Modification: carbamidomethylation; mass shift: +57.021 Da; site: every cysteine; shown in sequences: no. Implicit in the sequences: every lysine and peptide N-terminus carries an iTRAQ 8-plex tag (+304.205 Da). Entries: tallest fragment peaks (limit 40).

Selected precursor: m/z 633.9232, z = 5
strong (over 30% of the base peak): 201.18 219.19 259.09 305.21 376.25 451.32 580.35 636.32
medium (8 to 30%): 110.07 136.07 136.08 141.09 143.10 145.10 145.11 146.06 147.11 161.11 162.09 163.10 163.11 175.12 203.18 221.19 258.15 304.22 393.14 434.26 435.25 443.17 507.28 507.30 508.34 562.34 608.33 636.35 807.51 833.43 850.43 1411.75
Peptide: AMEVDEKPTEDYNDIGGLEK
Certainty: probable
Modified residues: only the fixed ones
Molecular formula: C116[13C]21H221N32[15N]3O47S
Theoretical neutral mass: 3164.6315 Da
Cleavages seen: 7 of 19
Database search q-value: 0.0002
Precursor neutral mass: 3164.580 Da
Order taken from the database: V4-D5, E6-K7, P8-L18
Fragment annotation: 451.32 y1 +K | 580.35 y2 +E | 376.25 b1 +A | 507.28 b2 +M | 636.32 b3 +E | 850.43 b5 +VD | 1411.75 b7 +EK | 562.34 y2-H2O | 608.33 a3 | 443.17 int(PTED) | 136.07 immonium Y | 305.21 cleaved tag

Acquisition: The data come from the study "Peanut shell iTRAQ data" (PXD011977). The sample was taken from Arachis hypogaea. The sample: run type: fraction series; material: shell; extract: high-pH reversed-phase peptide fraction; itraq channels: mixed treatment conditions. Cleavage enzyme: trypsin. Instrument used: TripleTOF 5600.